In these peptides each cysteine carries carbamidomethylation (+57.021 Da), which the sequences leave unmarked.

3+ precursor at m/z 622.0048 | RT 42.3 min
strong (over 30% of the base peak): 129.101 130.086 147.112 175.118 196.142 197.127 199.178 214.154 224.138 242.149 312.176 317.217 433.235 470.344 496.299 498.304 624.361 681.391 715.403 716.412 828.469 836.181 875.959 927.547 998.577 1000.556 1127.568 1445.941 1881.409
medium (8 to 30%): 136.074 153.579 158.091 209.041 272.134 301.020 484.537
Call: LLDRPTGSGTELQALHR
Reliability: 0.90
Runners-up: nothing close
PTMs: none
Molecular formula: C79H134N26O26
Calculated mass: 1862.9963 Da
Share of listed intensity explained: 30%
Bond coverage: 7 of 16
Protein's organism: Nitrospira moscoviensis
Neutral mass: 1862.993 Da
What each peak is:
* 158.091 = y_1-NH3
* 175.118 = y_1
* 199.178 = a_2
* 312.176 = y_2
* 496.299 = y_4
* 498.304 = b_4
* 624.361 = y_5
* 875.959 = y_16(2+)
* 1127.568 = b_11

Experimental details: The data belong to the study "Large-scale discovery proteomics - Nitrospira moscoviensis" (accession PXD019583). Biological source: Nitrospira moscoviensis. Sample conditions: run type: fraction series; strain: M-1; genome: NZ_CP011801.1; material: cells; medium: NOB mineral salts medium with nitrite; setting: membrane bioreactor, steady state; extract: soluble protein fraction, high pH reversed-phase fractionated; fraction: high pH fraction 8. Protein digestion was performed with trypsin. For these measurements the instrument was Q Exactive.